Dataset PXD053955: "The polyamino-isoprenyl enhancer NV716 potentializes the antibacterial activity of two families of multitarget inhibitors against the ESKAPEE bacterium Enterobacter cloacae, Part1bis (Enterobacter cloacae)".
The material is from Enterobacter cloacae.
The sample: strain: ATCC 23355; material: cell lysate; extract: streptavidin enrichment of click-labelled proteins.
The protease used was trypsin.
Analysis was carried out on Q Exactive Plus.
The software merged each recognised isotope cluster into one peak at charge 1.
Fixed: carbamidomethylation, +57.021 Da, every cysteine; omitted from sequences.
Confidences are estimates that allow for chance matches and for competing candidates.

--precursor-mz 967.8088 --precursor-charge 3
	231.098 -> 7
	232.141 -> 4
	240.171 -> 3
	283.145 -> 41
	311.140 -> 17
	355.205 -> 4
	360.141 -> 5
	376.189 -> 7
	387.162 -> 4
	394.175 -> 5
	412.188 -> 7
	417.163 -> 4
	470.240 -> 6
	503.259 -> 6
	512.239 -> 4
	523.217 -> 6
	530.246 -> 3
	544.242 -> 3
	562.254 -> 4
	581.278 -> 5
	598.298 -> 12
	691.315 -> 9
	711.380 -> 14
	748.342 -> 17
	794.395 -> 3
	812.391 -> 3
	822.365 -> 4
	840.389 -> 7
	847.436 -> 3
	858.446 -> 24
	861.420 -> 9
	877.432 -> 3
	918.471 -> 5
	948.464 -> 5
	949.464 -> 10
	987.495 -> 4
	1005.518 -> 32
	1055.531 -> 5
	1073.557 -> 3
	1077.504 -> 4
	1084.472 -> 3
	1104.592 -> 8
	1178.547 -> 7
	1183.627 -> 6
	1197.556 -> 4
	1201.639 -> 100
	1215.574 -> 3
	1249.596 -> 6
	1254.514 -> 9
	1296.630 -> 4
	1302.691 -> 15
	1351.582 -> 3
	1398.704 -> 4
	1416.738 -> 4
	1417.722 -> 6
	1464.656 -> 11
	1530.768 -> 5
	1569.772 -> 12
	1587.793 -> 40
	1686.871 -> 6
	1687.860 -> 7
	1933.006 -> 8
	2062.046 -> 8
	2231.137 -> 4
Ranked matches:
1. FYTEEGIFDLVGNNTPVFFIQDAHK (confidence 0.99)
Theoretical neutral mass: 2900.4021 Da | Backbone bonds with an ion: 16 of 24 | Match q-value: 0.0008 | Observed mass: 2900.405 Da
Assignments:
internal TE: 231.098
a2: 283.145
b2: 311.140
y3: 355.205
internal TEE: 360.141
internal IFD: 376.189
internal GNNT: 387.162
b3-H2O: 394.175
b3: 412.188
internal TEEG: 417.163
y4: 470.240
y8++: 503.259
b4-H2O: 523.217
y5-NH3: 581.278
y5: 598.298
y6: 711.380
y14++: 794.395
b7-H2O: 822.365
b7: 840.389
y7: 858.446
y17-NH3++: 949.464
y8-H2O: 987.495
y8: 1005.518
b9-H2O: 1084.472
y9: 1104.592
y10-H2O: 1183.627
b10-H2O: 1197.556
y10: 1201.639
b10: 1215.574
b11-H2O: 1296.630
y11: 1302.691
y12-H2O: 1398.704
y12: 1416.738
y13: 1530.768
y14-H2O: 1569.772
y14: 1587.793
y15: 1686.871
y18: 2062.046